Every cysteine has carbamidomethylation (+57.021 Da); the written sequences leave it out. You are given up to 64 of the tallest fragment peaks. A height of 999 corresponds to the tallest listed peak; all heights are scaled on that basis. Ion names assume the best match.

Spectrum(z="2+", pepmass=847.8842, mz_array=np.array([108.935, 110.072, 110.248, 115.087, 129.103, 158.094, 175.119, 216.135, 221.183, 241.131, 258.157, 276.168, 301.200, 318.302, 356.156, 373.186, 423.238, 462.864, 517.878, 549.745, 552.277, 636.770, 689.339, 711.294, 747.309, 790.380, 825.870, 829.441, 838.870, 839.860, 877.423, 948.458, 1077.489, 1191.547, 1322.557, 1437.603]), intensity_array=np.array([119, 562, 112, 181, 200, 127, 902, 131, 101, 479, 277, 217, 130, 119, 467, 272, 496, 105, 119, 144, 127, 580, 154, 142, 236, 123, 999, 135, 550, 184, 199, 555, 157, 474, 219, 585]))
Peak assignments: 110.072 = H immonium, 158.094 = y1-17, 175.119 = y1, 241.131 = b2-17, 258.157 = b2, 276.168 = y2, 356.156 = b3-17, 373.186 = b3, 423.238 = y3, 552.277 = y4, 636.770 = b12^2+, 689.339 = y5, 747.309 = b7, 790.380 = y6, 838.870 = prec-18^2+, 877.423 = y7, 948.458 = y8, 1077.489 = y9, 1191.547 = y11, 1322.557 = y12, 1437.603 = y13
Candidates:
  TRDMGGEASTHEFTR 99%
Precursor error: +3.5 ppm
Matched intensity: 73%
Bonds covered: 12 of 14
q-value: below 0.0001
Precursor neutral mass: 1693.754 Da
Order taken from the database: T1-R2

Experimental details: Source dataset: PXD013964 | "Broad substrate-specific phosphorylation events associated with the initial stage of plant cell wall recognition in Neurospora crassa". Taxonomy: Neurospora crassa. Digestion protease: trypsin. Analysis was carried out on Q Exactive.